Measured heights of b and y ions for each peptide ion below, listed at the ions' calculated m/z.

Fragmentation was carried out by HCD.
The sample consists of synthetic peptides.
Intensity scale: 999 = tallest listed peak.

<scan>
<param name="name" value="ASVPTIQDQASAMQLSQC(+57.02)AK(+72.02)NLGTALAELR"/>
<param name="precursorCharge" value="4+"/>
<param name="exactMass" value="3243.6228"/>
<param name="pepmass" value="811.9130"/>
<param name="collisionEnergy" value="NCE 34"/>
<mzs>830.473 1057.600 601.367 488.283 175.119 672.404 288.203 773.452 943.557 417.246 1257.716 1328.753 1011.511 159.076 258.145 1098.543 1169.580 940.473 569.329 1428.679 808.925 697.388 456.245 1153.086 529.304</mzs>
<intensities>999 353 346 336 278 276 227 208 200 137 134 85 61 56 55 52 51 50 47 38 32 32 30 28 22</intensities>
<label>"y8" "y10" "y5" "y4" "y1" "y6" "y2" "y7" "y9" "y3" "y11" "y12" "b10" "b2" "b3" "b11" "b12" "b9" "b6" "b14" "y14^2+" "b7" "b5" "y21^2+" "y10^2+"</label>
</scan>

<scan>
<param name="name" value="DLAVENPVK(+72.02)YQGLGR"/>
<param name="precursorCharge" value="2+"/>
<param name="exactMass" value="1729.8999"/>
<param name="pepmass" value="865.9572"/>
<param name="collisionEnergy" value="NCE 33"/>
<mzs>1089.605 229.118 300.155 1332.691 1203.648 693.368 893.484 402.246 175.119 1431.759 992.552 530.305 232.140 399.224 545.306 1502.796 345.224 528.266</mzs>
<intensities>999 871 660 496 475 378 284 147 139 132 117 105 104 89 87 52 31 25</intensities>
<label>"y9" "b2" "b3" "y11" "y10" "y6" "y7" "y4" "y1" "y12" "y8" "y5" "y2" "b4" "y9^2+" "y13" "y3" "b5"</label>
</scan>

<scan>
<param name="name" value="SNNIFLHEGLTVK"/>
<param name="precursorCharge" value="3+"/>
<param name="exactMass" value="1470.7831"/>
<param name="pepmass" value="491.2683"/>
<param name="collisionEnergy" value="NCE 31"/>
<mzs>392.222 202.082 147.113 783.436 646.377 522.298 448.764 896.520 517.334 246.181 578.840 1043.588 635.861 347.229 316.125 692.883 429.209 460.313 563.288 689.362 1226.616 1156.672 576.278</mzs>
<intensities>999 974 845 622 478 477 474 452 306 284 272 242 224 137 118 107 77 37 15 10 8 7 7</intensities>
<label>"y7^2+" "b2" "y1" "y7" "y6" "y9^2+" "y8^2+" "y8" "y5" "y2" "y10^2+" "y9" "y11^2+" "y3" "b3" "y12^2+" "b4" "y4" "b10^2+" "b6" "b11" "y10" "b5"</label>
</scan>

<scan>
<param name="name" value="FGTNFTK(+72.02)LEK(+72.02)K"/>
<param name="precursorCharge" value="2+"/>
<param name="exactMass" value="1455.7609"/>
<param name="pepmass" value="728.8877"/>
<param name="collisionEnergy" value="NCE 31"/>
<mzs>147.113 205.097 491.256 981.504 890.519 589.356 347.229 1037.588 476.271 789.472 306.145 420.188 668.304 1151.631 868.420 445.763 519.297 1252.678 1309.700 576.319 567.256 1110.547 395.239</mzs>
<intensities>999 672 629 612 553 550 415 370 370 295 206 166 138 120 110 68 68 61 55 52 42 9 8</intensities>
<label>"y1" "b2" "b8^2+" "b8" "y6" "y4" "y2" "y7" "y3" "y5" "b3" "b4" "b6" "y8" "b7" "y6^2+" "y7^2+" "y9" "y10" "y8^2+" "b5" "b9" "y5^2+"</label>
</scan>

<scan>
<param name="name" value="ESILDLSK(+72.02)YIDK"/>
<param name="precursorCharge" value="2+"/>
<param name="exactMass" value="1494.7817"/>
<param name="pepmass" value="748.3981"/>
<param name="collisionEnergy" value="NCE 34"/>
<mzs>1053.546 1166.630 825.435 938.519 538.287 217.082 262.140 375.224 330.166 738.403 147.113 558.277 1279.714 443.250</mzs>
<intensities>999 597 575 493 486 436 327 306 290 275 209 46 28 26</intensities>
<label>"y8" "y9" "y6" "y7" "y4" "b2" "y2" "y3" "b3" "y5" "y1" "b5" "y10" "b4"</label>
</scan>

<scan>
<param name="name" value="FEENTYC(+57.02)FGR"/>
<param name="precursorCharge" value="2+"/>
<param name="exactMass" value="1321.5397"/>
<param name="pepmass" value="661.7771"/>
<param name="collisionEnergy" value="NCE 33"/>
<mzs>1046.436 917.393 702.303 277.118 539.240 803.350 175.119 379.209 1175.479 232.140 406.161 351.655 520.204 621.251</mzs>
<intensities>999 568 520 516 500 367 279 231 196 138 63 13 11 11</intensities>
<label>"y8" "y7" "y5" "b2" "y4" "y6" "y1" "y3" "y9" "y2" "b3" "y5^2+" "b4" "b5"</label>
</scan>

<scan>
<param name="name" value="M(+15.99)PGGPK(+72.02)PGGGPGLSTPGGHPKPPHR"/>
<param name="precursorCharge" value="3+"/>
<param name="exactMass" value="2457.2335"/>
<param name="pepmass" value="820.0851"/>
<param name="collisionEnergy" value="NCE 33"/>
<mzs>901.974 1079.586 731.431 506.283 540.297 1267.665 656.307 175.119 245.095 1180.633 853.448 767.916 359.138 1107.580 1079.069 824.937 982.533 302.117 590.820 796.426 868.490 1078.499 1050.558 924.424 434.749 1802.941 511.242 1002.032 634.336 1156.106 1534.824 634.378 867.403 690.878 366.219 1437.771 1380.750 719.389 462.716 539.753 1379.662 491.770</mzs>
<intensities>999 510 509 419 295 139 132 130 83 78 74 69 65 64 61 56 54 49 47 46 45 44 43 35 32 31 28 28 27 25 24 23 20 19 19 15 13 12 12 11 11 11</intensities>
<label>"y19^2+" "y10" "y6" "y4" "y10^2+" "y12" "b6" "y1" "b2" "y11" "y18^2+" "y15^2+" "b4" "y23^2+" "y22^2+" "y17^2+" "y9" "b3" "y11^2+" "y16^2+" "y7" "b12" "y21^2+" "b10" "y7^2+" "y19" "b11^2+" "y20^2+" "y12^2+" "y24^2+" "y15" "y5" "b9" "y13^2+" "y6^2+" "y14" "y13" "y14^2+" "b10^2+" "b12^2+" "b15" "y9^2+"</label>
</scan>

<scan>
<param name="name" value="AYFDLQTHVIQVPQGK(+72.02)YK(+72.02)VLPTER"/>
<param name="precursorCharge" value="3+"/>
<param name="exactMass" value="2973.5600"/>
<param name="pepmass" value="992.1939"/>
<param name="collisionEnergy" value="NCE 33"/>
<mzs>502.262 1559.843 1334.731 1075.521 615.346 1077.594 714.414 1316.663 914.531 1415.732 175.119 1188.605 976.452 780.425 235.108 1277.710 1462.790 304.162 1658.911 497.203 839.393 405.209 738.346 610.287 382.176</mzs>
<intensities>999 578 560 538 522 471 445 422 409 329 319 302 300 258 167 121 103 75 69 69 63 46 39 38 25</intensities>
<label>"y4" "y12" "y10" "b9" "y5" "y8" "y6" "b11" "y7" "b12" "y1" "b10" "b8" "y12^2+" "b2" "y9" "y11" "y2" "y13" "b4" "b7" "y3" "b6" "b5" "b3"</label>
</scan>

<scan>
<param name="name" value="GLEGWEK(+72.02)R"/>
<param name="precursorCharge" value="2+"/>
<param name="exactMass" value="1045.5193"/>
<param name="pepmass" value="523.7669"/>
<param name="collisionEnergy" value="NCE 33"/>
<mzs>747.378 876.421 504.278 171.113 375.235 175.119 690.357 345.682 300.155 357.177 672.299</mzs>
<intensities>999 683 383 378 338 239 218 40 29 22 12</intensities>
<label>"y5" "y6" "y3" "b2" "y2" "y1" "y4" "y4^2+" "b3" "b4" "b6"</label>
</scan>

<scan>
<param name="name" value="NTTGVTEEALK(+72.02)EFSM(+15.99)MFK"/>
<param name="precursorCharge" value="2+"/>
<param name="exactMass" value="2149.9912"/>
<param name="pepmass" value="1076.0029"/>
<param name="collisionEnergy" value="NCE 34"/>
<mzs>216.098 294.181 147.113 473.235 374.167 572.257 903.405</mzs>
<intensities>999 817 363 296 237 106 99</intensities>
<label>"b2" "y2" "y1" "b5" "b4" "y4" "b9"</label>
</scan>

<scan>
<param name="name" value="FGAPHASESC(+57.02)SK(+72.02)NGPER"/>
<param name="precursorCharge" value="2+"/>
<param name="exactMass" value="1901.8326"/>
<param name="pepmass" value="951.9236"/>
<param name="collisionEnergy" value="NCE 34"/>
<mzs>175.119 510.246 581.283 205.097 859.427 458.236</mzs>
<intensities>999 995 898 734 587 524</intensities>
<label>"y1" "b5" "b6" "b2" "y7" "y4"</label>
</scan>

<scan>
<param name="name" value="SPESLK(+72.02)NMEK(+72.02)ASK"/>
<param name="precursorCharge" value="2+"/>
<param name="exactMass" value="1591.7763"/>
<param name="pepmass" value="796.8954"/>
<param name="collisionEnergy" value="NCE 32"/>
<mzs>1079.540 879.424 314.135 185.092 234.145 401.167 305.182 505.298 1279.656 753.379 765.381 147.113 514.251 634.341 1408.699 714.367 1192.624 596.816 440.216 1359.646 383.194 540.274 1288.609 959.450 1446.678 704.853 723.843</mzs>
<intensities>999 979 854 773 671 642 641 640 514 485 429 408 342 279 234 234 229 162 89 83 51 47 41 32 29 26 17</intensities>
<label>"y8" "y7" "b3" "b2" "y2" "b4" "y3" "y4" "y10" "y12^2+" "y6" "y1" "b5" "y5" "y11" "b6" "y9" "y9^2+" "y7^2+" "b11" "y6^2+" "y8^2+" "b10" "b8" "b12" "y11^2+" "b12^2+"</label>
</scan>

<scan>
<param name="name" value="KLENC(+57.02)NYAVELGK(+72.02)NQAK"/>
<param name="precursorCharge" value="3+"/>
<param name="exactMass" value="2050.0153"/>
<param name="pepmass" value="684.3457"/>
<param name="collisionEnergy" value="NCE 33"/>
<mzs>717.389 830.473 959.516 460.251 1058.584 660.367 415.740 147.113 371.229 218.150 346.208 1129.621 485.272 242.186 359.198 961.967</mzs>
<intensities>999 452 391 281 234 194 113 97 86 82 68 66 38 30 26 21</intensities>
<label>"y6" "y7" "y8" "y4" "y9" "y5" "y7^2+" "y1" "b3" "y2" "y3" "y10" "b4" "b2" "y6^2+" "y16^2+"</label>
</scan>

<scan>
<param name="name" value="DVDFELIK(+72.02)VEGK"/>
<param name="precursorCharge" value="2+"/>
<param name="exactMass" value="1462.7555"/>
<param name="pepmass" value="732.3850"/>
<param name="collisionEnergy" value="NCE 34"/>
<mzs>632.361 330.130 215.103 858.529 745.445 432.245 987.572 333.177 204.134 1249.667 1134.641 147.113 606.241 719.325 477.198</mzs>
<intensities>999 881 773 750 648 579 530 512 474 380 291 154 139 133 113</intensities>
<label>"y5" "b3" "b2" "y7" "y6" "y4" "y8" "y3" "y2" "y10" "y9" "y1" "b5" "b6" "b4"</label>
</scan>